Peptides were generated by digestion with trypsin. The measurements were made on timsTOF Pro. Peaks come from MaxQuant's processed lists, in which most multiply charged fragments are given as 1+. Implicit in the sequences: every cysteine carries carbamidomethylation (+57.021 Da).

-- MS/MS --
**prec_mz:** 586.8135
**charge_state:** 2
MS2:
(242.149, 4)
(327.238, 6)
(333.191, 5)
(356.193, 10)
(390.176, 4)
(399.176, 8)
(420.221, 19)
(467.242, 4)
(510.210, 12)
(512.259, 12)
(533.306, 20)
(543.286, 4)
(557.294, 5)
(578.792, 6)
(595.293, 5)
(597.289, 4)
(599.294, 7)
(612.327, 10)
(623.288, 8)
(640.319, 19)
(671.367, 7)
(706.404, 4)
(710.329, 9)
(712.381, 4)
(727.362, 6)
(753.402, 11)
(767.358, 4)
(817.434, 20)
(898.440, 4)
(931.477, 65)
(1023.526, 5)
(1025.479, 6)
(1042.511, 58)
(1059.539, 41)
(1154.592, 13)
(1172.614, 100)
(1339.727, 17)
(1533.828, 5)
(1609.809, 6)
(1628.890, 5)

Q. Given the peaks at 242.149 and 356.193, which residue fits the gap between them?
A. They sit 114.044 apart, and that matches asparagine (N) (residue mass 114.043).

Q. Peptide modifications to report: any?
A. No reportable modification.

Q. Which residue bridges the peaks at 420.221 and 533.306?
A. Taking the difference yields 113.085, in agreement with leucine or isoleucine (L/I), residue mass 113.084.

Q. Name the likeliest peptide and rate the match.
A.
1) IQNFHISWK (0.99)

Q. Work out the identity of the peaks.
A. 242.149 (b2) | 333.191 (y2) | 356.193 (b3) | 390.176 (internal QNF) | 399.176 (internal NFH) | 420.221 (y3) | 512.259 (internal NFHI) | 533.306 (y4) | 612.327 (a5) | 623.288 (b5-NH3) | 640.319 (b5) | 753.402 (b6) | 817.434 (y6) | 931.477 (y7) | 1042.511 (y8-NH3) | 1059.539 (y8) | 1172.614 (precursor)